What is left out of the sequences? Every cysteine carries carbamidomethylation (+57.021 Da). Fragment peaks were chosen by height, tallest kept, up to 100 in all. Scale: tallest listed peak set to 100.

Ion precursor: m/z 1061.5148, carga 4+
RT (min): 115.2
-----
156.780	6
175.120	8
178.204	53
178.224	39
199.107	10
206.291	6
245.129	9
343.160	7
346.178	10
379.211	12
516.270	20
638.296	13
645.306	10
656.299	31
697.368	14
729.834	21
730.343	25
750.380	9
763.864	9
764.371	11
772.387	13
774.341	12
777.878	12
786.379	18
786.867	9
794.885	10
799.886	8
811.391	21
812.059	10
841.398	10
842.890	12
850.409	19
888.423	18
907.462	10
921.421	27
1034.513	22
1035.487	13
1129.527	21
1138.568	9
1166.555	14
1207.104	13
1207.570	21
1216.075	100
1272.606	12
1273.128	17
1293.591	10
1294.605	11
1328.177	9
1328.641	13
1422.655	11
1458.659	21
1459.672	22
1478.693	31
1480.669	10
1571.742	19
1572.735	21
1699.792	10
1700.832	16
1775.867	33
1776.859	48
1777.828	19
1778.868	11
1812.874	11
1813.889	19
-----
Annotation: {"y1 +R": 175.120, "y3 +GF": 379.211, "y4 +H": 516.270, "y5 +E": 645.306, "y6 +E": 774.341, "y7 +F": 921.421, "y8 +I": 1034.513, "y10 +QM": 1293.591, "y12 +GQ": 1478.693, "y15 +PTV": 1775.867, "y15++": 888.423, "y22++": 1216.075, "y23++ +L": 1272.606, "b2 +TP": 199.107, "b3 +F": 346.178, "b6 +ITH": 697.368, "b10": 1129.527, "b14": 1458.659, "b14++": 729.834, "b15 +I": 1571.742, "b15++": 786.379, "b16 +Q": 1699.792, "b16++": 850.409, "b17 +L": 1812.874, "y10-H2O++": 638.296, "y22-NH3++": 1207.570, "b15-NH3++": 777.878, "b16-H2O++": 841.398, "PF internal": 245.129, "PGTS internal": 343.160, "y10 isotope": 1294.605, "b14 isotope": 1459.672, "b15 isotope": 1572.735, "y15 isotope": 1776.859, "b17 isotope": 1813.889}
Match: TPFITHPGYDTGNGIQLPGTSGQQPTVGQQMIFEEHGFR
Assignment confidence: high
Calculated mass: 4242.0229 Da
Source protein: Fibronectin (FN1, G7N8U7)
Location: 2111-2149

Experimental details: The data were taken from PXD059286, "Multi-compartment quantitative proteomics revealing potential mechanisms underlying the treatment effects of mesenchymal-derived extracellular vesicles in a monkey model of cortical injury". Derived from Macaca mulatta. Aged female rhesus monkeys received a cortical injury to the hand area of primary motor cortex and were given intravenous vehicle (PBS) or mesenchymal stromal cell-derived extracellular vesicles; brain tissue, CSF and plasma proteomes were profiled over time. These runs are depleted plasma collected 14 days after injury, before the second infusion, from six monkeys. Sample details: material: depleted plasma; health: cortical injury of primary motor cortex; time: 14 days after injury (before second infusion). Proteolysis: trypsin. Acquired on Orbitrap Fusion Lumos with HCD.